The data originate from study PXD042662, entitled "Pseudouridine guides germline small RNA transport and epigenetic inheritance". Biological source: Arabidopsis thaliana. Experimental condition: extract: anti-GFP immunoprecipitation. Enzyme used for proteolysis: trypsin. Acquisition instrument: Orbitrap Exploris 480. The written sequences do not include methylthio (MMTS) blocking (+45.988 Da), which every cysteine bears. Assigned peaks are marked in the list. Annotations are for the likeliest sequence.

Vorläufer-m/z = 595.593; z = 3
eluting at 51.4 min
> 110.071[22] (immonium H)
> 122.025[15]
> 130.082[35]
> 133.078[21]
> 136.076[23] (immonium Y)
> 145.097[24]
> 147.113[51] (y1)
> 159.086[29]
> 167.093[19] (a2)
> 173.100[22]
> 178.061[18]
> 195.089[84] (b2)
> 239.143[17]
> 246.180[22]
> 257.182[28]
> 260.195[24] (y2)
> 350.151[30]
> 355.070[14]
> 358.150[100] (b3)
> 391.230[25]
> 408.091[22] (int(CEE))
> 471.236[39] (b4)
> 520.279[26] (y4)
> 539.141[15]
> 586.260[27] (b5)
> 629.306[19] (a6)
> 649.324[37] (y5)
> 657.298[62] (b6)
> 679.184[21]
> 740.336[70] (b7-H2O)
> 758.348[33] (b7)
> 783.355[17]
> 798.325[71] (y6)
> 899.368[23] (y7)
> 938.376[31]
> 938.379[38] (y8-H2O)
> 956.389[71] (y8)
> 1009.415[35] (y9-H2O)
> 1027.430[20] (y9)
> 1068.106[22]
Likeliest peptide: GHYLN[Deamidated]ATAGTCEEMIK 50% / GHYLN[Deamidated]ATAGTCEEMLK 50%
Measured neutral mass: 1783.757 Da